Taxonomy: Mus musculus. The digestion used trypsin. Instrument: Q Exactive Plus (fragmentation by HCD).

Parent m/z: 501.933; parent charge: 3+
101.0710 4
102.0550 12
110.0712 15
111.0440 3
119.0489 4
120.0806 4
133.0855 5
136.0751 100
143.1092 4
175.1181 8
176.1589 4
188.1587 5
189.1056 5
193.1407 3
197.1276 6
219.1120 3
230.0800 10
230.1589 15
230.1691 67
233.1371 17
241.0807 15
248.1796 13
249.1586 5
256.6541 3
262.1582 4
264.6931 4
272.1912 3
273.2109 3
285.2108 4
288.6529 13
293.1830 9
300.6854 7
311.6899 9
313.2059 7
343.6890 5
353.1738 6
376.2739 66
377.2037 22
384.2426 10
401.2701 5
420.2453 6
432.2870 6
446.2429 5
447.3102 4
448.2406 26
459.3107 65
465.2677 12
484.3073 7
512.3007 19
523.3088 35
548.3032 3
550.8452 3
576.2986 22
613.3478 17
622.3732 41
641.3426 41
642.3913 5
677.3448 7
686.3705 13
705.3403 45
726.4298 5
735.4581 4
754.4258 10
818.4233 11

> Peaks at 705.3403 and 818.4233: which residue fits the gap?
Observed 113.0830, residue mass 113.0841, matched to leucine or isoleucine (L/I).

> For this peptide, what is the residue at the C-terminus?
Lysine, K.

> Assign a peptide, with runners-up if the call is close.
[TMT6plex]-M[Oxidation]AQELYM[Oxidation]K[TMT6plex] - 0.99

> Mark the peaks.
376.2739  y1
523.3088  y2
262.1582  y2 2+
686.3705  y3
343.6890  y3 2+
377.2037  b1
448.2406  b2
576.2986  b3
705.3403  b4
818.4233  b5
459.3107  y2-CH4SO
230.1589  y2-CH4SO 2+
622.3732  y3-CH4SO
311.6899  y3-CH4SO 2+
735.4581  y4-CH4SO
384.2426  b2-CH4SO
512.3007  b3-CH4SO
641.3426  b4-CH4SO
754.4258  b5-CH4SO
420.2453  a2
548.3032  a3
677.3448  a4
101.0710  Imm-Q
102.0550  Imm-E
136.0751  Imm-Y
230.1691  cleaved tag